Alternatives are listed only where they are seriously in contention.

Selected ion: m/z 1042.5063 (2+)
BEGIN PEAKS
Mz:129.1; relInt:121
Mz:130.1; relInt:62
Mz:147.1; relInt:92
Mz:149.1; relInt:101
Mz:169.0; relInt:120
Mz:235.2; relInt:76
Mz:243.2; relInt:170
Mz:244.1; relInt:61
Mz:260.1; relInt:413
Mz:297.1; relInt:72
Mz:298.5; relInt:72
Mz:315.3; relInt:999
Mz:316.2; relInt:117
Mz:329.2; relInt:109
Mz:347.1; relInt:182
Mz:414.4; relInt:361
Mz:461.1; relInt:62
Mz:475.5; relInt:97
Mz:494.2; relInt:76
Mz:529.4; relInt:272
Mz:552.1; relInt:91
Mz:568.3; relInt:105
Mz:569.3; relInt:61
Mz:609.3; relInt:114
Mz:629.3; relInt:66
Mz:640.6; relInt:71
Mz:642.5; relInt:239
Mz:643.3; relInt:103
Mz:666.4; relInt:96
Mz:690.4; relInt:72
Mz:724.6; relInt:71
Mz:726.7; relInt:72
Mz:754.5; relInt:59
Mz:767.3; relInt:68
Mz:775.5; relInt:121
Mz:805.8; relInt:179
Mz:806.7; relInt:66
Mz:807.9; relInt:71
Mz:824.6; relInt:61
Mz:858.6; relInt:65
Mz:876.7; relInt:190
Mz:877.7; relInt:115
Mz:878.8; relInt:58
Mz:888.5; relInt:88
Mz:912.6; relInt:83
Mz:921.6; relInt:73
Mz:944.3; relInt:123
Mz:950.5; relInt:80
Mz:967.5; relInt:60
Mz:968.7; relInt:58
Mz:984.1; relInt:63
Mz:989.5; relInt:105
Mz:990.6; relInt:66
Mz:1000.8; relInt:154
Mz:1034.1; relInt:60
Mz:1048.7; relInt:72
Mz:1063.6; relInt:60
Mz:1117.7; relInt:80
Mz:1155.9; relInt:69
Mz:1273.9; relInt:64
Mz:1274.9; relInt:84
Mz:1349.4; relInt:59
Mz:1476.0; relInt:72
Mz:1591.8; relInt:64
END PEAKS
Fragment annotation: 129.1 -> y1-H2O+ | 147.1 -> y1+ | 243.2 -> b2-NH3+ | 260.1 -> b2+ | 315.3 -> y3+ | 329.2 -> b3-H2O+ | 347.1 -> b3+ | 414.4 -> y4+ | 494.2 -> b4+ | 529.4 -> y5+ | 609.3 -> b5+ | 642.5 -> y6+ | 858.6 -> y8-H2O+ | 876.7 -> y8+ | 877.7 -> y8+ isotope | 950.5 -> b9-NH3+ | 967.5 -> b9+ | 989.5 -> y9+ | 990.6 -> y9+ isotope | 1117.7 -> y10+ | 1273.9 -> y12+ | 1476.0 -> y14+
Rank 1: MQSFDSDGVQIAYIDVPAK 99%
Modified residues: none; Molecular formula: C92H142N22O31S; Mass error: +2.3 ppm; Bond coverage: 13 of 18; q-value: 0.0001; Precursor neutral mass: 2082.998 Da

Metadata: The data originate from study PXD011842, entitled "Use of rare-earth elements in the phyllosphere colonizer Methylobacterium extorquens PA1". Origin (species): Methylorubrum extorquens PA1. Sample conditions: strain: PA1; material: bacterial cells. Proteolysis: trypsin. Acquisition details: instrument Orbitrap Fusion, fragmentation HCD. Fragment tolerance: 0.5 m/z.